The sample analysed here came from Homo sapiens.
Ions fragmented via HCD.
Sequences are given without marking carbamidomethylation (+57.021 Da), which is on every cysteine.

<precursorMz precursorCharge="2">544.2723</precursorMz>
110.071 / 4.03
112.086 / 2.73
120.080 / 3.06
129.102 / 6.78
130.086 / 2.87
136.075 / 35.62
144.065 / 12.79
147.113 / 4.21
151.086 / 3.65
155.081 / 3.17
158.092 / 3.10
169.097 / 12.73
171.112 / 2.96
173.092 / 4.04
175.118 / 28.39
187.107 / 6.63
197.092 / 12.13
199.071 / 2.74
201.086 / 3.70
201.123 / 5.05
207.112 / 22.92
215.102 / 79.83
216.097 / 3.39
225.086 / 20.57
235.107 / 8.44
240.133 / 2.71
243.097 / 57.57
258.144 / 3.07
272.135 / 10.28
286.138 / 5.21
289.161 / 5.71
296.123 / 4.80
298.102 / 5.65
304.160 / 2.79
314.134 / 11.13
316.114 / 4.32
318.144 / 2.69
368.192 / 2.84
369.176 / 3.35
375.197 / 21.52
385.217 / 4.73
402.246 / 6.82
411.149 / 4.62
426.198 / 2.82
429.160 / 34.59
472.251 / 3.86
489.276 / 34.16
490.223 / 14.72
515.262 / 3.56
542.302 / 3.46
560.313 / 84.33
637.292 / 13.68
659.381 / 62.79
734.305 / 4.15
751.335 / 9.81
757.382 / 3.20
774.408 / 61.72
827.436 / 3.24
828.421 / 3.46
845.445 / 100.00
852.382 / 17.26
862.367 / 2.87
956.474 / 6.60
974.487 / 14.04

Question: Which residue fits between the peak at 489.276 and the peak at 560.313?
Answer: gap=71.037; residue=alanine (A); residue mass=71.037

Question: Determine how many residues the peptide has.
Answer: A total of 10 residues.

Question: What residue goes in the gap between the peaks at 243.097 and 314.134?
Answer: The two peaks differ by 71.037; this matches alanine (A), residue mass 71.037.

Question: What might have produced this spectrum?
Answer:
1. [Acetyl]-AEADVASLNR (very high, 99%)

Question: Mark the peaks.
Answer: 112.086 -> immonium R-NH3; 158.092 -> y1-NH3; 171.112 -> internal VA; 173.092 -> internal EA-CO; 175.118 -> y1; 201.086 -> internal EA; 201.123 -> internal SL; 215.102 -> a2; 225.086 -> b2-H2O; 240.133 -> internal VAS-H2O; 243.097 -> b2; 258.144 -> internal VAS; 272.135 -> y2-NH3; 286.138 -> a3; 289.161 -> y2; 296.123 -> b3-H2O; 298.102 -> internal EAD-H2O; 314.134 -> b3; 316.114 -> internal EAD; 385.217 -> y3-NH3; 402.246 -> y3; 411.149 -> b4-H2O; 429.160 -> b4; 472.251 -> y4-NH3; 489.276 -> y4; 542.302 -> y5-H2O; 560.313 -> y5; 659.381 -> y6; 757.382 -> y7-NH3; 774.408 -> y7; 827.436 -> y8-H2O; 828.421 -> y8-NH3; 845.445 -> y8; 956.474 -> y9-H2O; 974.487 -> y9

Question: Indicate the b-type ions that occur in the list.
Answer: b2, b3 and b4.

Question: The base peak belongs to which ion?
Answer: You are looking at y8 at m/z 845.445, which corresponds to the last 8 residues (ADVASLNR), charge 1+.

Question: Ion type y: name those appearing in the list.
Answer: y1, y2, y3, y4, y5, y6, y7, y8 and y9.